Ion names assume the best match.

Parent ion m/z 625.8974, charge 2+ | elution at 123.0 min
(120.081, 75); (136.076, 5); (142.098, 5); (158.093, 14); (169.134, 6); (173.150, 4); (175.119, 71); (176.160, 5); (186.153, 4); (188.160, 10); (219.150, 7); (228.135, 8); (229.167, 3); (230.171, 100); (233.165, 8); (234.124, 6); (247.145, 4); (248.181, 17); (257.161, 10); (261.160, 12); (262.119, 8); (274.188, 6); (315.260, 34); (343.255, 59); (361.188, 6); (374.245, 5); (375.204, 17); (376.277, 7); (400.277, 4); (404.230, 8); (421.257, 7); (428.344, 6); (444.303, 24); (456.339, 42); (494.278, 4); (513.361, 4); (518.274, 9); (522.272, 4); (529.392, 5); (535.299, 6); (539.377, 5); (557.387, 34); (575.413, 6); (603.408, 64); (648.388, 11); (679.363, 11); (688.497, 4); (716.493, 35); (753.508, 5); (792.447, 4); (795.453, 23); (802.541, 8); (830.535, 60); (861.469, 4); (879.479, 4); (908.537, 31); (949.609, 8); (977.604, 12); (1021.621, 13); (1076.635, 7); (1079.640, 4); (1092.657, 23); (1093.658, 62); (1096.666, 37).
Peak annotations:
120.081  imm(F)
158.093  y1-NH3
175.119  y1
219.150  int. FV-CO
228.135  int. LN
230.171  intact tag
233.165  int. IF-CO
234.124  int. NF-CO
247.145  int. FV
257.161  y2-NH3
261.160  int. IF
262.119  int. NF
274.188  y2
315.260  a1
343.255  b1
361.188  int. NFV
374.245  int. IFL
375.204  int. FLN
404.230  y3-NH3
421.257  y3
428.344  a2
456.339  b2
518.274  y4-NH3
522.272  int. FLNF
535.299  y4
575.413  a3
603.408  b3
648.388  y5
688.497  a4
716.493  b4
795.453  y6
802.541  a5
830.535  b5
908.537  y7
949.609  a6
977.604  b6
Proposed peptide: (tmt)-LIFLNFVR
Probability: 0.99
Runners-up: n/a
Modifications: a TMT 6/10/11-plex tag on the N-terminus
Formula: C59[13C]4H100N13[15N]O12
Theoretical neutral mass: 1249.7750 Da
Precursor error: +4.2 ppm
Intensity explained: 71%
From protein: Lysophosphatidylserine lipase ABHD12 (Abhd12, Q99LR1)
Measured neutral mass: 1249.780 Da

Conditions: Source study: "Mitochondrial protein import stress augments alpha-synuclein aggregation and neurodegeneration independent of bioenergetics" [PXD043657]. The origin of the sample is Mus musculus. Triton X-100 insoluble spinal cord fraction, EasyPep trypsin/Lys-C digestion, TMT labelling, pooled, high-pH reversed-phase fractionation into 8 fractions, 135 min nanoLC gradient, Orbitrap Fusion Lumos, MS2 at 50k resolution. Sample conditions: material: spinal cord, Triton X-100 insoluble fraction; extract: 0.5% Triton X-100 insoluble fraction. The digesting enzyme was trypsin. Mass spectrometer: Orbitrap Fusion Lumos.